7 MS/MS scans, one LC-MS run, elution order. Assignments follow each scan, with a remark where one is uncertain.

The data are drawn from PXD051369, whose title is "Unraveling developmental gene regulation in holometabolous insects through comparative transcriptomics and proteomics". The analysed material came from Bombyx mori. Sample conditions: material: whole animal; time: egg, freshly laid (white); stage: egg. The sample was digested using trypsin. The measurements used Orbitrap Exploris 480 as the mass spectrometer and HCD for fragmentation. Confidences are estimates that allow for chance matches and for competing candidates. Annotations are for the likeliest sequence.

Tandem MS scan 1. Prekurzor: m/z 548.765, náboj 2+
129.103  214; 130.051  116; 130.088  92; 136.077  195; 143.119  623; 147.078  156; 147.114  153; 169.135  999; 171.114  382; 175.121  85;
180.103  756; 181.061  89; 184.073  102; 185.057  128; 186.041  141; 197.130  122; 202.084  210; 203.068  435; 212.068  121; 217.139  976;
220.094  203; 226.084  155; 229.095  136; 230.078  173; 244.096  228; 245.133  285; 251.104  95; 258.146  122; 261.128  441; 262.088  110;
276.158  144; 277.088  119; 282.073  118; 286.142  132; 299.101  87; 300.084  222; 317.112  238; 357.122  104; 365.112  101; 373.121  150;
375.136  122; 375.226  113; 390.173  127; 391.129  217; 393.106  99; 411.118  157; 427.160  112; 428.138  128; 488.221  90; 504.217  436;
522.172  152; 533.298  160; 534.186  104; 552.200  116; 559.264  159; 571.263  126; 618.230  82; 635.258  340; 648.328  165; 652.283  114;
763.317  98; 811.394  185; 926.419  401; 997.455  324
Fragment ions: 147.11 y1; 276.16 y2; 375.23 y3; 533.30 y5; 648.33 y6; 811.39 y7; 926.42 y8; 997.46 y9; 171.11 b2; 286.14 b3; 129.10 y1-18; 130.09 y1-17; 143.12 a2; 258.15 a3; 136.08 immonium Y
Rank 1: VADYDSAVEK - 99%
Share of listed intensity explained: 25%; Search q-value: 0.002; Termini: one end was not made by the enzyme; Residues whose order the peaks leave open: S6-A7

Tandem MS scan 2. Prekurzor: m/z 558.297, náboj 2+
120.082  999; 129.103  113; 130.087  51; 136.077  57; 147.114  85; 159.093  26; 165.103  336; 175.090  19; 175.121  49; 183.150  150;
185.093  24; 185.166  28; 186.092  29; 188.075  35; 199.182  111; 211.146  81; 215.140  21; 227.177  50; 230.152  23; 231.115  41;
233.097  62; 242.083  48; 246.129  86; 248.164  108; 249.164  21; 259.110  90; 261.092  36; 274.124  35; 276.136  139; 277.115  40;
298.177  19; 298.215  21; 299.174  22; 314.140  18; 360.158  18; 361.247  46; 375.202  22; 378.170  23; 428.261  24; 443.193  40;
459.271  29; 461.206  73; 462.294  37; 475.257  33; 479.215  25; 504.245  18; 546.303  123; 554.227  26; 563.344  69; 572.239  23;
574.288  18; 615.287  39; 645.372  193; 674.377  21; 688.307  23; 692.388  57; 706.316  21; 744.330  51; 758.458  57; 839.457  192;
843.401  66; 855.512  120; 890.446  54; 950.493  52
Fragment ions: 147.11 y1; 248.16 y2; 361.25 y3; 462.29 y4; 563.34 y5; 692.39 y6; 839.46 y7; 276.14 b2; 129.10 y1-18; 130.09 y1-17; 230.15 y2-18; 674.38 y6-18; 950.49 y8-17; 475.26 y8-18^2+; 259.11 b2-17; 215.14 int. TI; 360.16 int. FET-18; 378.17 int. FET; 479.22 int. FETT; 120.08 immonium F
Rank 1: FQFETTITK at M+1 - 99%
Share of listed intensity explained: 47%; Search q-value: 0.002; Residues whose order the peaks leave open: F1-Q2

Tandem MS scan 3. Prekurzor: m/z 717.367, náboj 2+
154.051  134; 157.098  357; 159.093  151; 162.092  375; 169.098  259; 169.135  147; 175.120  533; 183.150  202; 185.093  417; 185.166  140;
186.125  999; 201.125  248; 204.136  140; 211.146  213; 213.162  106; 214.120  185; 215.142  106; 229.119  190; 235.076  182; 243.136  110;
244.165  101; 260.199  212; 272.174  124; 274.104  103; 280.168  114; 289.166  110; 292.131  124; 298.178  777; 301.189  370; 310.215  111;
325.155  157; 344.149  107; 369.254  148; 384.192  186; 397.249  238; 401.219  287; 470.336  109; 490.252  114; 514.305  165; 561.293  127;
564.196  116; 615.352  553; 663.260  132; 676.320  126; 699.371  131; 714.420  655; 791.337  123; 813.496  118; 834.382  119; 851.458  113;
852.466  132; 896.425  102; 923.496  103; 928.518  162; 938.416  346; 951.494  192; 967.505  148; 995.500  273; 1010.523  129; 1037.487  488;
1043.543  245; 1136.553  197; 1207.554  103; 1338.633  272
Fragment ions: 490.25 y4; 561.29 y5; 676.32 y6; 938.42 y8; 1037.49 y9; 1136.55 y10; 185.09 b2; 298.18 b3; 397.25 b4; 280.17 b3-18; 157.10 a2; 369.25 a4; 310.22 int. PLV; 344.15 int. DVE
Rank 1: SPLVVFN[Deamidated]DADVEK - 99%
Share of listed intensity explained: 26%; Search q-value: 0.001; Residues whose order the peaks leave open: S1-P2, F6-N7, D10-K13

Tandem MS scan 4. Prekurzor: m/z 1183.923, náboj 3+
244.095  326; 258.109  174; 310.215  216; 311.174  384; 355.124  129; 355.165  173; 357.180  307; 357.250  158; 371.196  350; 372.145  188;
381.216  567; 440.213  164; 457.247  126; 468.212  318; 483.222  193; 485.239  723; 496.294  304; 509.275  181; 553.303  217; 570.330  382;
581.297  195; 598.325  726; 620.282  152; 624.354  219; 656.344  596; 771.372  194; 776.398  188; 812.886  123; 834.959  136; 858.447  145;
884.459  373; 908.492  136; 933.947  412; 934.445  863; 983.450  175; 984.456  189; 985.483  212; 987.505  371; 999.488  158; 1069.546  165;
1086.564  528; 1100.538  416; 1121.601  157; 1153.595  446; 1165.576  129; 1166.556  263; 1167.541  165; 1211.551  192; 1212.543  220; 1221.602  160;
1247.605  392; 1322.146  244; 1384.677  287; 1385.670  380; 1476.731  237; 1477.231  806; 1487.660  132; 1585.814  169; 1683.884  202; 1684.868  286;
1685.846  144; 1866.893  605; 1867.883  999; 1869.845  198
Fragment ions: 381.22 y3; 509.28 y4; 656.34 y5; 771.37 y6; 884.46 y7; 999.49 y8; 1100.54 y9; 1247.61 y10; 1384.68 y11; 1866.89 y15; 933.95 y15^2+; 1476.73 y24^2+; 371.20 b3; 485.24 b4; 598.33 b5; 908.49 b8; 1683.88 b14; 468.21 b4-17; 581.30 b5-17; 457.25 a4; 570.33 a5; 311.17 int. PNV; 355.17 int. PEQ; 357.18 int. ENL; 483.22 int. PEQQ; 496.29 int. PNVK[Carbamidomethyl]; 620.28 int. PEQQH; 624.35 int. PNVK[Carbamidomethyl]Q; 934.45 y15^2+ isotope; 1385.67 y11 isotope; 1477.23 y24^2+ isotope; 1867.88 y15 isotope
Rank 1: LQENLPNVK[Carbamidomethyl]QSFEVPEQQHFTDLDFQFSK - 65%

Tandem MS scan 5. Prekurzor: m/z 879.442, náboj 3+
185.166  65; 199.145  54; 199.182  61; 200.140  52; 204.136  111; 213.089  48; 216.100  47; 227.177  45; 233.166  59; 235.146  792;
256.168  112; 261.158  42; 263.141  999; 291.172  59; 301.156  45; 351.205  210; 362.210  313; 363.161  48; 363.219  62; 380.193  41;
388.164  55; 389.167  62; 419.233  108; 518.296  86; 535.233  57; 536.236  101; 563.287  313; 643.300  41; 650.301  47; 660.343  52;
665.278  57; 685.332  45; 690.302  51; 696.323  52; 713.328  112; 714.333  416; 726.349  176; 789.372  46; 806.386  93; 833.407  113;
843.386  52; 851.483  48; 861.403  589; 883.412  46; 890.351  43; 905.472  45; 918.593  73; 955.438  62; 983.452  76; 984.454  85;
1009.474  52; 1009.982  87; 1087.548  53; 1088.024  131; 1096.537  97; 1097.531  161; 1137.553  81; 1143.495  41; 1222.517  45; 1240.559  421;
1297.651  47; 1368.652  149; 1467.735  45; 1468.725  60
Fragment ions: 204.14 y2; 351.21 y3; 563.29 y5; 726.35 y6; 1143.50 y11; 1240.56 y12; 1368.65 y13; 1467.74 y14; 1009.47 y19^2+; 263.14 b2; 362.21 b3; 518.30 b5; 235.15 a2; 199.15 int. VV; 213.09 int. PD; 216.10 int. TN; 256.17 int. VVG; 419.23 int. YVVG; 1009.98 y19^2+ isotope
Rank 1: VYVVGVGMTNFVKPSTGGDYPDFGK at M+2 - 80% or VYVVGVGMTN[Deamidated]FVKPSTGGDYPDFGK at M+1 - 20%
The extra dalton could be deamidation or an isotope peak.

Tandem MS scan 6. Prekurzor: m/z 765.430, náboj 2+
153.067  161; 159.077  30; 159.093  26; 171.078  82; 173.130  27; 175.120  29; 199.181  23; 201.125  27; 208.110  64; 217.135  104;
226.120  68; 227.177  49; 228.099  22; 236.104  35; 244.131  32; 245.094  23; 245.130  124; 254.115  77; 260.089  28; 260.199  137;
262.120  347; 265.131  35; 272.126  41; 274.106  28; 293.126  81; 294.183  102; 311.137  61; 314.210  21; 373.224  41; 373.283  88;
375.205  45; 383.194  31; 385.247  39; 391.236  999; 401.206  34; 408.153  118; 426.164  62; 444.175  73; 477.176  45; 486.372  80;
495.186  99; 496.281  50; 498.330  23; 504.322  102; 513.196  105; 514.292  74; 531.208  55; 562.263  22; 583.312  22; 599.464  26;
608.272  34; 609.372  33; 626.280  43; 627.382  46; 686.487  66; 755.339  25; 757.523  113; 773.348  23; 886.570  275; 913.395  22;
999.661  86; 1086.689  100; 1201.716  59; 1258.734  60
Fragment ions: 260.20 y2; 373.28 y3; 486.37 y4; 686.49 y6; 757.52 y7; 886.57 y8; 999.66 y9; 1086.69 y10; 1201.72 y11; 1258.73 y12; 171.08 b2; 272.13 b3; 444.18 b5; 531.21 b6; 153.07 b2-18; 254.12 b3-18; 311.14 b4-18; 426.16 b5-18; 513.20 b6-18; 626.28 b7-18; 913.40 b10-18; 244.13 a3; 260.09 int. GDS; 274.11 int. TGD; 314.21 int. SIL; 385.25 int. ASIL; 401.21 int. SIEA
Rank 1: [Acetyl]-AGTGDSIEASILILK - 85%
Share of listed intensity explained: 40%; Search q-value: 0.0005; Residues whose order the peaks leave open: A1-G2, S10-I11, L14-K15

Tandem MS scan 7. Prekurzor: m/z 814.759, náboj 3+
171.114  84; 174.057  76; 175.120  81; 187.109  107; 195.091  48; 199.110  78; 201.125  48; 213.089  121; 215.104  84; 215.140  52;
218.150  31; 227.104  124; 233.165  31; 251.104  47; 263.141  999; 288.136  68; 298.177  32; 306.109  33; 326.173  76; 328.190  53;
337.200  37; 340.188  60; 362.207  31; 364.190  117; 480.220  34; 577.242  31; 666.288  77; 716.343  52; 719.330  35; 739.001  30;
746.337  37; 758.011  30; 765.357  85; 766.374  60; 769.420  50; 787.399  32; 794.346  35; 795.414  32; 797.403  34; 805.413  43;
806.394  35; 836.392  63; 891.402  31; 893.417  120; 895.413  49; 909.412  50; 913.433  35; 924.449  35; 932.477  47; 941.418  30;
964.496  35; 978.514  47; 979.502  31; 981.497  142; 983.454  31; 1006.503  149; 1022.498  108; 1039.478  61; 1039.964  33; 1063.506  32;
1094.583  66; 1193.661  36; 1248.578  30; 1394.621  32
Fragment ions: 218.15 y2; 795.41 y7; 981.50 y9; 1094.58 y10; 1193.66 y11; 215.10 b2; 328.19 b3; 769.42 b7; 932.48 b8; 1063.51 b9; 201.13 y2-17; 187.11 a2
Rank 1: DVLAEQLYMSVVIGEYETAIAK - 90%
Share of listed intensity explained: 16%; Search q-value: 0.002; Termini: one end was not made by the enzyme; Residues whose order the peaks leave open: D1-V2, A4-L7, S10-V11, G14-E15, Y16-I20, A21-K22